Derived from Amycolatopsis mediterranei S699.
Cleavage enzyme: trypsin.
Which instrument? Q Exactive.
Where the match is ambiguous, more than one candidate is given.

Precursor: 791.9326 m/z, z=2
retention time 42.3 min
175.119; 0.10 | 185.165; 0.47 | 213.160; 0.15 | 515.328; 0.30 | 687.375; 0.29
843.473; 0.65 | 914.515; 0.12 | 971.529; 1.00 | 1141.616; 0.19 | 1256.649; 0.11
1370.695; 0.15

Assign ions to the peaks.
  175.119 y1 +R
  515.328 y4 +QVL
  687.375 y6 +GD
  843.473 y8 +GV
  914.515 y9 +A
  971.529 y10 +G
  1141.616 y12 +GL
  1256.649 y13 +D
  1370.695 y14 +N
  213.160 b2 +VI
  185.165 a2

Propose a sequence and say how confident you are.
- VINDGLGAGVGDQVLR, near certain, 99%

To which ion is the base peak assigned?
The ion observed at m/z 971.529 is y10. It represents the last 10 residues (GAGVGDQVLR), charge 1+.

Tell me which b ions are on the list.
b2.